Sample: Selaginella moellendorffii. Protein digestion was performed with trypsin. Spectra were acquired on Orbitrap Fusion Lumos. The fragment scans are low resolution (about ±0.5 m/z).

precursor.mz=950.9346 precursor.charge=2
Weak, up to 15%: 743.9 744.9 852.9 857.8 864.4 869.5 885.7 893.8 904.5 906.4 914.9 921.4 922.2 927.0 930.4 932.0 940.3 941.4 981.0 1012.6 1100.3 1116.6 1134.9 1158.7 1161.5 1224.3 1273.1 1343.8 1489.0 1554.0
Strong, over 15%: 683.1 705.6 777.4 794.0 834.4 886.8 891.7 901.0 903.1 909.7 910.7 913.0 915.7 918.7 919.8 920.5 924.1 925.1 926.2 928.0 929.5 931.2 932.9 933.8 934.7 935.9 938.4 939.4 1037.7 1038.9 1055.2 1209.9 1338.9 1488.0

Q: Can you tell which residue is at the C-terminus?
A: Residue: lysine (K).

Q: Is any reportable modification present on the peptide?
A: No reportable modification.

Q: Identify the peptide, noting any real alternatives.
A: AYISQEGDGAGFSDENLK
Estimated confidence: firm, 99%
Other possibilities: none in contention

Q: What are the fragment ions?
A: 705.6 [y(6)+]; 909.7 [y(8)+]; 910.7 [y(8)+ M+1]; 915.7 [y(17)++]; 1037.7 [y(10)+]; 1038.9 [y(10)+ M+1]; 1209.9 [y(12)+]; 1338.9 [y(13)+]; 1554.0 [y(15)+]

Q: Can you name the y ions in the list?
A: y6, y8, y10, y12, y13, y15 and y17.

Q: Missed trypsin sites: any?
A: Missed cleavages: none.

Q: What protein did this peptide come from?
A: Uncharacterized protein (SELMODRAFT_96262, D8RLA6), residues 159 to 176; the same sequence is also encoded elsewhere (other genes: 1).